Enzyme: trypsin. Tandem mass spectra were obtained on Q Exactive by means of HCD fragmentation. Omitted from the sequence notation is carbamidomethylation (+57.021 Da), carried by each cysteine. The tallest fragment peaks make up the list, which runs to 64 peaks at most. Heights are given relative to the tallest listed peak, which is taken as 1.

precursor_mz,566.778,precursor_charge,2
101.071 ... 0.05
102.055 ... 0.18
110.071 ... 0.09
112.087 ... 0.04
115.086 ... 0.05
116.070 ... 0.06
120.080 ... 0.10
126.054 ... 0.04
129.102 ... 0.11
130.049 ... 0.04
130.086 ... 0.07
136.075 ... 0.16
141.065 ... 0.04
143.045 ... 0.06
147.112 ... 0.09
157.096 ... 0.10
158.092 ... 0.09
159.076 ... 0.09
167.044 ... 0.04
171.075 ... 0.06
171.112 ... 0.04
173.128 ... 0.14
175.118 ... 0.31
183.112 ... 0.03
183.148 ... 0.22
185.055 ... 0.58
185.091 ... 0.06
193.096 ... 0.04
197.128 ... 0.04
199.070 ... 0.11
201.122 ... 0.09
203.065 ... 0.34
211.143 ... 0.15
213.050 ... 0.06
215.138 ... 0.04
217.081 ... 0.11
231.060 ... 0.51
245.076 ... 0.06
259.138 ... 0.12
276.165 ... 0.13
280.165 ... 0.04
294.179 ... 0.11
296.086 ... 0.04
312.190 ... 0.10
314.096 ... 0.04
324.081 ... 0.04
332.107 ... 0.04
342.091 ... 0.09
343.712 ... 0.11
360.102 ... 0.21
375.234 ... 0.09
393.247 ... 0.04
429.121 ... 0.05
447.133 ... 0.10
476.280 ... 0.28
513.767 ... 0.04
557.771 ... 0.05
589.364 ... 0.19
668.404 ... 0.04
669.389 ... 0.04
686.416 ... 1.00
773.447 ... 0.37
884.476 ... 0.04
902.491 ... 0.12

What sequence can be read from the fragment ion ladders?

The precursor at m/z 566.778, charge 2+, has a neutral mass of 1131.541 Da.

Series: y; read from: C-terminus; start: water plus a proton (19.018):
y1 175.118: +156.100 = R
y2 276.165: +101.047 = T
y3 375.234: +99.069 = V
y4 476.280: +101.046 = T
y5 589.364: +113.084 = L/I
y6 686.416: +97.052 = P
y7 773.447: +87.031 = S
y8 902.491: +129.044 = E
Intact peptide (MH+) less the final y ion: 230.06 = a gap consistent with D + D

b ions: N-terminus first, starting mass one proton (1.007):
b2 231.060: +230.053 = a gap consistent with D + D
b3 360.102: +129.042 = E
b4 447.133: +87.031 = S

What the steps support is [230.053 Da]ESPLTVTR; they leave the rest open. L is written for L/I.

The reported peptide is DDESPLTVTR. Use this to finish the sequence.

230.053 Da is DD, whose residues add up to 230.054.
Whole peptide: calculated 1131.541 Da, measured 1131.541.

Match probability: 99%
Fragment assignments: 686.416 -> y6, 231.060 -> b2, 773.447 -> y7, 203.065 -> a2, 175.118 -> y1, 476.280 -> y4, 183.148 -> int(PL-CO), 360.102 -> b3, 589.364 -> y5, 102.055 -> imm. E, 211.143 -> int(PL), 173.128 -> int(TV-CO), 276.165 -> y2, 259.138 -> y2-NH3, 902.491 -> y8, 294.179 -> int(PLT-H2O), 217.081 -> int(ES), 199.070 -> int(ES-H2O), 343.712 -> y6^2, 447.133 -> b4, 312.190 -> int(PLT), 157.096 -> int(SP-CO), 201.122 -> int(TV), 375.234 -> y3, 158.092 -> y1-NH3, 342.091 -> b3-H2O, 245.076 -> int(DE), 185.091 -> int(SP), 213.050 -> b2-H2O, 429.121 -> b4-H2O, 557.771 -> prec-H2O^2, 112.087 -> imm. R-NH3, 332.107 -> a3, 215.138 -> int(LT), 197.128 -> int(LT-H2O), 668.404 -> y6-H2O, 669.389 -> y6-NH3, 884.476 -> y8-H2O, 183.112 -> int(TV-H2O)